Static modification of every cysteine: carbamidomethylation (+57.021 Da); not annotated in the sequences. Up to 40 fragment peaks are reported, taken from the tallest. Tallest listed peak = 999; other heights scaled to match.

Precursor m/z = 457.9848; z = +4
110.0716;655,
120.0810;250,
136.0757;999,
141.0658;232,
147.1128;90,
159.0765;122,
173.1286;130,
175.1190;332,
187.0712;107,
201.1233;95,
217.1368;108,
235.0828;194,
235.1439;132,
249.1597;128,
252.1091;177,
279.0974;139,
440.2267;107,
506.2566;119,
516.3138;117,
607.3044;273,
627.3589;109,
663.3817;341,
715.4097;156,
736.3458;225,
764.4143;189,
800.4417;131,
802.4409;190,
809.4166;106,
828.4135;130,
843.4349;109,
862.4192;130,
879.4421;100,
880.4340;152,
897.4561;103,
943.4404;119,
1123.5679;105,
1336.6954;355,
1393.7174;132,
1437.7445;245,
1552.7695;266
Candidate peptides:
  LYDTPRPLHETTTER (very strong)
Mods: none; Formula: C79H125N23O27; Calculated monoisotopic mass: 1827.9115 Da; Intensity explained: 49%; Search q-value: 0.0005; Order not fixed by the main ion series: L1-Y2, P5-P7, L8-H9, T12-E14
Peaks accounted for: y1 (175.1190) | y4 (506.2566) | y5 (607.3044) | y6 (736.3458) | y11 (1336.6954) | y12 (1437.7445) | y13 (1552.7695) | b7 (843.4349) | a2 (249.1597) | int YD (279.0974) | imm H (110.0716) | imm Y (136.0757)

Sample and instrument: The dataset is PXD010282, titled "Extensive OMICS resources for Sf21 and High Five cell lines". Organisms in this study: Spodoptera frugiperda and Trichoplusia ni. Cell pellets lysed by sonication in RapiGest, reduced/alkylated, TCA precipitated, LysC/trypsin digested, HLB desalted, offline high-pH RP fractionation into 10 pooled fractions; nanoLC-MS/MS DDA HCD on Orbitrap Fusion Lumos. Experimental condition: strain: Sf21; material: cells; extract: tryptic peptides, high pH reversed-phase prefractionated; method: MaxQuant Andromeda peak list, HCD FTMS. Digestion enzyme: trypsin. Charge deconvolution was applied to those fragments whose charge was readable.